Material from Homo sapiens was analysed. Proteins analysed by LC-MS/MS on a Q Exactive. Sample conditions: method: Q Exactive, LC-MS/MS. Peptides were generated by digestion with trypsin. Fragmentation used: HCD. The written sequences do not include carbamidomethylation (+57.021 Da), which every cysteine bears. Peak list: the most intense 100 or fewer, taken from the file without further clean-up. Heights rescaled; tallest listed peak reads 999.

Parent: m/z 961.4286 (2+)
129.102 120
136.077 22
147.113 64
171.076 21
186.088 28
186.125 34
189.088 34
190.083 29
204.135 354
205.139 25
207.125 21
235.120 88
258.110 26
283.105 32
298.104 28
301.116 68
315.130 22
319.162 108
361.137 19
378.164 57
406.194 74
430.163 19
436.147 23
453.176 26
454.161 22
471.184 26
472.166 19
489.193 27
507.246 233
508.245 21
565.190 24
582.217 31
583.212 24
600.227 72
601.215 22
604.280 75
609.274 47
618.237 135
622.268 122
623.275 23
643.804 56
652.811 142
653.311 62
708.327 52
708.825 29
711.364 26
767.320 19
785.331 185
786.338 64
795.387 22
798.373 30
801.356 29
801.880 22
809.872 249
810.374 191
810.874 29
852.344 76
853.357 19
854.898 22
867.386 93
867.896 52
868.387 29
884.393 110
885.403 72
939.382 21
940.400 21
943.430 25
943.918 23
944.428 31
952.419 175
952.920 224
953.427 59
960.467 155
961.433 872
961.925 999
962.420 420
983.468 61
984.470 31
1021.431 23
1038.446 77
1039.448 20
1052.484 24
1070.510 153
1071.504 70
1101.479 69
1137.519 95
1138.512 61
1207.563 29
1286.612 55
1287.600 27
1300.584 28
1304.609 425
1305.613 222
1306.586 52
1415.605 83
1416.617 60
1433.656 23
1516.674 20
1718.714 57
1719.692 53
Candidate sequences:
1. STDGQEPHSVVYDTSN[+0.9840]GK (0.99)
Mods: deamidation on N16; Molecular formula: C79H120N22O34; Theoretical neutral mass: 1920.8337 Da; Bonds covered: 16 of 17; Organism: Homo sapiens
Ions assigned: y(1)-H2O = 129.102; imm(Y) = 136.077; y(1) = 147.113; b(2)-H2O = 171.076; internal GQ = 186.088; y(2)-H2O = 186.125; b(2) = 189.088; y(2) = 204.135; y(2) isotope = 205.139; internal PH-CO = 207.125; internal PH = 235.120; internal QE = 258.110; internal DGQ = 301.116; internal GQE = 315.130; y(3) = 319.162; b(4) = 361.137; internal VYD = 378.164; y(4) = 406.194; b(5)-H2O = 471.184; b(5)-NH3 = 472.166; b(5) = 489.193; y(5) = 507.246; y(5) isotope = 508.245; b(6)-H2O = 600.227; b(6)-NH3 = 601.215; y(11)++ = 604.280; b(6) = 618.237; y(6) = 622.268; y(6) isotope = 623.275; y(12)-H2O++ = 643.804; y(12)++ = 652.811; y(12)++ isotope = 653.311; y(13)-H2O++ = 708.327; y(13)-H2O++ isotope = 708.825; y(7)-H2O = 767.320; y(7) = 785.331; y(7) isotope = 786.338; y(15)-NH3++ = 801.356; y(15)++ = 809.872; y(15)++ isotope = 810.374; y(15)++ 2nd isotope = 810.874; b(8) = 852.344; y(16)++ = 867.386; y(8) = 884.393; y(8) isotope = 885.403; b(9) = 939.382; p-H2O++ = 952.419; p-NH3++ = 952.920; p-NH3++ isotope = 953.427; y(9) = 983.468; y(9) isotope = 984.470; b(10)-NH3 = 1021.431; b(10) = 1038.446; b(10) isotope = 1039.448; y(10)-H2O = 1052.484; y(10) = 1070.510; y(10) isotope = 1071.504; b(11) = 1137.519; y(11) = 1207.563; y(12)-H2O = 1286.612; b(12) = 1300.584; y(12) = 1304.609; y(12) isotope = 1305.613; b(13) = 1415.605; b(13) isotope = 1416.617; y(13) = 1433.656; b(16) = 1718.714